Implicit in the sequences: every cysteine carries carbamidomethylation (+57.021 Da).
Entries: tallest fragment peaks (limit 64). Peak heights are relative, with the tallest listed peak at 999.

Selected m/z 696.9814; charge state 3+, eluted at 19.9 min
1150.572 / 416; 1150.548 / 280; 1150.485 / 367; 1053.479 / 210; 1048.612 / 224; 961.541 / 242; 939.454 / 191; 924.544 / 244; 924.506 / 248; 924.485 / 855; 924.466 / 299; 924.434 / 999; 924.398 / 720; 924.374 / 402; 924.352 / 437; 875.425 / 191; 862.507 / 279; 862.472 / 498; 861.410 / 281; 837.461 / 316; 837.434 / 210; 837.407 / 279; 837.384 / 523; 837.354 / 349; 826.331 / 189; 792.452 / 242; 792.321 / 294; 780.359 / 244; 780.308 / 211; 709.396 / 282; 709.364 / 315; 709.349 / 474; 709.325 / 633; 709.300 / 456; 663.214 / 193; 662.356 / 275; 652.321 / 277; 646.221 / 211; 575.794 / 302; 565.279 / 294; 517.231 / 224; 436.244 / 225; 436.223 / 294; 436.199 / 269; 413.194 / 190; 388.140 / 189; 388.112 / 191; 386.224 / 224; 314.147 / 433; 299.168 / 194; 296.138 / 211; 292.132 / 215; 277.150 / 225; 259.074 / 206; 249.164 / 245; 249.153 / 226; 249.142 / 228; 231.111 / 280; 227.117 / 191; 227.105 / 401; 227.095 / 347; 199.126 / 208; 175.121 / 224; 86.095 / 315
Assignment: IYQEEEM(ox)PESGAGSEFNR 99%
Modifications: oxidation on M7
Formula: C87H129N23O35S
Intensity explained: 28%
Measured neutral mass: 2087.922 Da
Order taken from the database: I1-Y2, Q3-E6, F16-N17
Fragment annotation: y1 +R = 175.121, y3 +FN = 436.223, y4 +E = 565.279, y5 +S = 652.321, y6 +G = 709.325, y7 +A = 780.359, y8 +G = 837.384, y9 +S = 924.434, y10 +E = 1053.479, y11 +P = 1150.485, b2 +IY = 277.150, b6 = 792.321, b4-NH3 = 517.231, a2 = 249.164, internal EEE = 388.140, imm. L/I = 86.095

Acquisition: The sample: run type: fraction series; organism: Homo sapiens; strain: HEK293T; material: cells; extract: TrypN digest, SCX salt gradient fractionation; fraction: SCX fraction 17. Digestion: trypsin. MS instrument: Orbitrap Fusion Lumos.